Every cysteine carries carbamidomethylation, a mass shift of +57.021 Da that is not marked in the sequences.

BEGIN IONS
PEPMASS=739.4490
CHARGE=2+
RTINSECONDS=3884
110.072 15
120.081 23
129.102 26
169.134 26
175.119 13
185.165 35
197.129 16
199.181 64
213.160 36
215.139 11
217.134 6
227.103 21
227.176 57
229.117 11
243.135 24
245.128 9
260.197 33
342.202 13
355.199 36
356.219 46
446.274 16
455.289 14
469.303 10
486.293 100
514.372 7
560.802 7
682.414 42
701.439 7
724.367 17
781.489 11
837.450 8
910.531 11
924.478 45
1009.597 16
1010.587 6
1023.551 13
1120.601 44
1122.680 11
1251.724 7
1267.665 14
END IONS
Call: LLELVEVPVPEKL
Certainty: high
PTMs: none; Elemental formula: C70H120N14O20; Precursor error: +2.1 ppm; Intensity explained: 70%; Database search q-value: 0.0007; Observed mass: 1476.883 Da; Cleavage: one end was not made by the enzyme; Residues the ladder does not order: P8-V9, P10-E11, K12-L13
Annotation:
y2 260.20
y4 486.29
y6 682.41
y7 781.49
y8 910.53
y9 1009.60
y10 1122.68
y11 1251.72
b2 227.18
b3 356.22
b4 469.30
a2 199.18
internal-VP-CO 169.13
internal-LV-CO 185.17
internal-VP 197.13
internal-LV 213.16
internal-LE-CO 215.14
internal-PE 227.10
internal-VE 229.12
internal-LE 243.14
internal-ELV 342.20
internal-PEK 355.20
internal-LELV 455.29

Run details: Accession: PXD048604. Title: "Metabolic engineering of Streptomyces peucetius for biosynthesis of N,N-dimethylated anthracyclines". Organism: Streptomyces peucetius subsp. caesius. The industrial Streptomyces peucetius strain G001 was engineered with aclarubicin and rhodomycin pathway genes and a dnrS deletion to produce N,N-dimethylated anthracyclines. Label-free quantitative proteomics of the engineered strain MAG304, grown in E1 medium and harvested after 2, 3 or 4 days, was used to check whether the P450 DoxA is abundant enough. The proteins underwent trypsin digestion. The instrument in this experiment was Q Exactive HF; ions were fragmented by HCD.